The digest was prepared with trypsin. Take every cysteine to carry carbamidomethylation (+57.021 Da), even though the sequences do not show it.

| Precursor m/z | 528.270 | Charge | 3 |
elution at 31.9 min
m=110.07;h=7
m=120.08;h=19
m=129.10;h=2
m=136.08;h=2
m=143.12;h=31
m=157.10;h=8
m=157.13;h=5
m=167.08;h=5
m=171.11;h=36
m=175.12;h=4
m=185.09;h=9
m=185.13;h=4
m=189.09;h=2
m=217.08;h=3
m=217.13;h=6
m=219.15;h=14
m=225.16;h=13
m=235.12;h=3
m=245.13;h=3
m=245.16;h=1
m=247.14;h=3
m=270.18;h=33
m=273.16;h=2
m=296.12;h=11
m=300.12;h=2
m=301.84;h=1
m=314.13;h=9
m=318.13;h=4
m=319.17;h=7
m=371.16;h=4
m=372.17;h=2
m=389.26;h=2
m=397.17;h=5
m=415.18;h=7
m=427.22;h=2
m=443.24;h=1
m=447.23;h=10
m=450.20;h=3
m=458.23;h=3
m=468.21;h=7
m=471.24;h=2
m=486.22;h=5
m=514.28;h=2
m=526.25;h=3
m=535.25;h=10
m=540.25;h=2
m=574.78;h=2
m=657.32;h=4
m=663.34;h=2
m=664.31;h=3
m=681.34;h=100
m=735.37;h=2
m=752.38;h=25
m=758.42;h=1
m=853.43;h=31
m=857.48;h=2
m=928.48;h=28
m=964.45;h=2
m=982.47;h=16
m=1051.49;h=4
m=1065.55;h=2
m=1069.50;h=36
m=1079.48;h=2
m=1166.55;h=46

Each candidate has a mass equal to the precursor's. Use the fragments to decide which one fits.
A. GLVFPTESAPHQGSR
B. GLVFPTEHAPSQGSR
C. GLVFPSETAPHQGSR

Answer: C

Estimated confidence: 0.99
Peak assignments:
H immonium	110.07
F immonium	120.08
a2	143.12
internal PS-CO	157.10
internal PS-H2O	167.08
b2	171.11
y1	175.12
internal PS	185.09
internal SE-CO	189.09
internal SE	217.08
internal FP-CO	217.13
internal VF-CO	219.15
internal PH	235.12
internal FP	245.13
internal VF	247.14
b3	270.18
internal PSE-H2O	296.12
internal SET-H2O	300.12
internal PSE	314.13
internal SET	318.13
y3	319.17
internal PSET	415.18
y8 2+	427.22
y4	447.23
internal PSETA	486.22
y10-H2O 2+	526.25
y10 2+	535.25
y11-H2O 2+	574.78
y12 2+	657.32
y6-H2O	663.34
y6-NH3	664.31
y6	681.34
y7	752.38
y8	853.43
y9	982.47
y10-H2O	1051.49
y10	1069.50
y11	1166.55